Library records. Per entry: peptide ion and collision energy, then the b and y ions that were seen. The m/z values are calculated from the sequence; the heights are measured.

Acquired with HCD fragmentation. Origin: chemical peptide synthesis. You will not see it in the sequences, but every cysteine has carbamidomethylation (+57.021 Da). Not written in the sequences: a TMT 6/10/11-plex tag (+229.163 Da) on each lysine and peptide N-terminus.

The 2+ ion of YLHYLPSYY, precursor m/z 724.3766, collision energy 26
182.081	1	y_1
345.145	15	y_2
393.234	2	b_1
403.724	20	b_4 2+
432.177	3	y_3
460.266	24	b_5 2+
506.318	7	b_2
508.792	4	b_6 2+
529.229	66	y_4
552.308	12	b_7 2+
633.840	5	b_8 2+
642.313	7	y_5
643.377	22	b_3
806.440	43	b_4
919.524	100	b_5
1103.609	2	b_7

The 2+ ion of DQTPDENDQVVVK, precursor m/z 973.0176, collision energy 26
345.197	80	b_1
376.276	100	y_1
473.256	33	b_2
475.344	57	y_2
574.303	98	b_3
574.413	44	y_3
673.481	15	y_4
786.383	77	b_5
801.540	75	y_5
915.426	23	b_6
916.567	8	y_6
1029.469	10	b_7
1030.609	20	y_7
1144.496	75	b_8
1159.652	62	y_8
1272.554	20	b_9
1371.732	94	y_10
1470.691	37	b_11
1472.779	19	y_11
1569.759	52	b_12
1600.838	25	y_12

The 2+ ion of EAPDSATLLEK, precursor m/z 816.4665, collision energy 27
359.213	67	b_1
376.276	53	y_1
430.250	100	b_2
505.318	28	y_2
527.303	4	b_3
601.845	5	y_9 2+
618.402	24	y_3
637.364	6	y_10 2+
642.330	73	b_4
729.362	10	b_5
731.486	13	y_4
800.399	12	b_6
832.534	16	y_5
901.446	9	b_7
903.571	7	y_6
990.603	43	y_7
1014.531	11	b_8
1105.630	3	y_8
1127.615	11	b_9
1202.683	41	y_9
1256.657	14	b_10
1273.720	17	y_10

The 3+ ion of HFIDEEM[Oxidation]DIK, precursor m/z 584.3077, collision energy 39
184.118	3	b_1 2+
257.652	4	b_2 2+
314.194	3	b_3 2+
367.229	70	b_1
371.708	35	b_4 2+
376.276	100	y_1
436.229	9	b_5 2+
489.360	50	y_2
500.750	6	b_6 2+
514.298	53	b_2
604.387	30	y_3
627.382	26	b_3
742.409	39	b_4
751.422	5	y_4
871.451	15	b_5
1000.494	4	b_6

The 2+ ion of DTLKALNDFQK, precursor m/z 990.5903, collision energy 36
345.197	30	b_1
376.276	66	y_1
446.245	19	b_2
494.316	2	b_5 2+
504.334	24	y_2
550.858	3	b_6 2+
559.329	18	b_3
607.879	3	b_7 2+
651.403	100	y_3
665.393	27	b_8 2+
711.429	11	y_8 2+
738.927	4	b_9 2+
766.430	18	y_4
767.971	9	y_9 2+
802.956	8	b_10 2+
818.495	78	y_10 2+
880.473	30	y_5
916.587	55	b_4
987.624	33	b_5
993.557	25	y_6
1064.594	42	y_7
1100.708	23	b_6
1214.751	18	b_7
1329.778	71	b_8
1421.852	11	y_8
1476.846	8	b_9
1534.936	3	y_9
1604.905	11	b_10
1635.983	6	y_10

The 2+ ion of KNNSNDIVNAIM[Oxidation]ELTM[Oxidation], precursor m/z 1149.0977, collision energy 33
166.053	20	y_1
267.101	29	y_2
380.185	7	y_3
509.228	4	y_4
587.428	12	b_1
656.263	6	y_5
672.388	24	b_8 2+
729.409	62	b_9 2+
764.928	100	b_10 2+
815.514	5	b_3
821.470	56	b_11 2+
894.988	28	b_12 2+
902.546	5	b_4
959.509	67	b_13 2+
1016.051	14	b_14 2+
1066.575	8	b_15 2+
1131.616	33	b_6
1244.700	18	b_7
1343.768	22	b_8
1457.811	13	b_9
1528.848	12	b_10
1641.932	8	b_11

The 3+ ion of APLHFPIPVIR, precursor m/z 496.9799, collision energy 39
175.119	9	y_1
242.666	2	y_4 2+
288.203	2	y_2
301.207	16	b_1
324.705	31	b_4 2+
387.271	1	y_3
398.260	8	b_2
446.766	1	b_6 2+
484.324	35	y_4
511.344	100	b_3
597.408	4	y_5
648.403	12	b_4
694.461	54	y_6
795.471	1	b_5
841.529	7	y_7

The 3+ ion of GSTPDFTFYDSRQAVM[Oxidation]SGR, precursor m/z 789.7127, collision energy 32
175.119	20	y_1
475.271	20	b_3
504.256	100	y_9 2+
687.351	50	b_5
834.419	10	b_6
840.894	30	y_14 2+
935.467	10	b_7
1360.626	20	b_10

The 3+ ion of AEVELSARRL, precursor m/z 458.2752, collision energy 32
258.174	4	y_4 2+
288.203	4	y_2
301.207	7	b_1
301.690	35	y_5 2+
358.232	100	y_6 2+
422.754	2	y_7 2+
430.250	55	b_2
472.288	24	y_8 2+
529.318	49	b_3
536.809	6	y_9 2+
543.311	8	b_8 2+
602.373	3	y_5
658.361	68	b_4
715.457	1	y_6
771.445	4	b_5